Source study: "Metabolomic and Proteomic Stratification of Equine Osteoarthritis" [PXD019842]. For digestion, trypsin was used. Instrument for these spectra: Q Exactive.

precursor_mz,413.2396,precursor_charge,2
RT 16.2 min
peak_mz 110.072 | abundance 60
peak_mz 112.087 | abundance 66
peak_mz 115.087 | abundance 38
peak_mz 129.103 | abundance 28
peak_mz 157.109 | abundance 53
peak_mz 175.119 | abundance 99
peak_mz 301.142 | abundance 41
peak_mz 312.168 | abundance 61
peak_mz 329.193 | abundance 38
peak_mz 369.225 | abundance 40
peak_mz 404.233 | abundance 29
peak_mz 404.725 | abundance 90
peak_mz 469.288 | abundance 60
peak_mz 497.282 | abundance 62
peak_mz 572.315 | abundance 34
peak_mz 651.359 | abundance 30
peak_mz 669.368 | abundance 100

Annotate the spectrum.
175.119 y1+ +R | 669.368 y7+ | 329.193 b3+ +RTA | 497.282 b5+ +PA | 651.359 b7+ +PG | 157.109 y1-H2O+ | 312.168 b3-NH3+ | 469.288 a5+ | 404.233 precursor-H2O++ | 404.725 precursor-NH3++ | 112.087 Imm-R-NH3

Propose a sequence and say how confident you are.
RTAPAPGR
Est. probability: 98%

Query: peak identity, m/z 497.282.
The annotation at m/z 497.282 is b5+, which stands for the first 5 residues (RTAPA), charge 1+.

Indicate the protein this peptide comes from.
Chromatin assembly factor 1 subunit A (CHAF1A, A0A9L0QWW4), residues 163 to 170.